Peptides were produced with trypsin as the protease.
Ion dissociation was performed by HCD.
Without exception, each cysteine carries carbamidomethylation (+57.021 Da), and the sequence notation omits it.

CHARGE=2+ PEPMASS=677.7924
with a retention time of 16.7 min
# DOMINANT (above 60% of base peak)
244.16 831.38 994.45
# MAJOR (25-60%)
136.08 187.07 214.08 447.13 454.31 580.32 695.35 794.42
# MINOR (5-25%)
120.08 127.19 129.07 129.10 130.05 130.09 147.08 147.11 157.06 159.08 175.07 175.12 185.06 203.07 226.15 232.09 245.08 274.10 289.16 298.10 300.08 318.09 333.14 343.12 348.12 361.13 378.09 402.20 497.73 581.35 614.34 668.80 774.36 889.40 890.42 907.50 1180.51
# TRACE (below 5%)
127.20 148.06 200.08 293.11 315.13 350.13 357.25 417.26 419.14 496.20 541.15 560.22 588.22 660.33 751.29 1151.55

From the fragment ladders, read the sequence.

Converting the precursor at m/z 677.7924 (2+) to neutral mass gives 1353.570 Da.

y ladder, read from the C-terminal end, beginning with water plus a proton (19.018):
y1 147.11: +128.09 = K
y2 244.16: +97.05 = P
y3 357.25: +113.09 = L/I
y4 454.31: +97.06 = P
y6 774.36: +320.05 = possibly C(+57.02) + C(+57.02)
y7 831.38: +57.02 = G
y8 994.45: +163.07 = Y
y? 1180.51: +186.06 = a gap that fits W, or A + D, or E + G (order open)
Whole peptide (MH+) minus the last y ion: 174.07 = possibly S + S

b series from the N-terminal end, starting value H+ (1.007):
b2 175.07: +174.06 = possibly S + S
b3 232.09: +57.02 = G
b4 361.13: +129.04 = E

From these steps alone: {174.06}GEYG{320.05}PLPK. Each L may be isoleucine.

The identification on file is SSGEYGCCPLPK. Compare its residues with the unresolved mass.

174.06: SS, 174.064 by calculation
320.05: C[+57.0215]C[+57.0215], 320.061 by calculation
The peptide's calculated mass is 1353.569 Da.

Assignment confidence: firm
Fragment matches:
129.10,y1-H2O
130.09,y1-NH3
136.08,Imm-Y
147.08,a2
147.11,y1
157.06,b2-H2O
159.08,internal GE-CO
175.07,b2
187.07,internal GE
214.08,b3-H2O
226.15,y2-H2O
232.09,b3
244.16,y2
274.10,internal SGE
293.11,internal EY
333.14,a4
343.12,b4-H2O
350.13,internal GEY
357.25,y3
361.13,b4
378.09,internal GCC
454.31,y4
497.73,y8++
541.15,internal YGCC
774.36,y6
831.38,y7
994.45,y8
1180.51,y10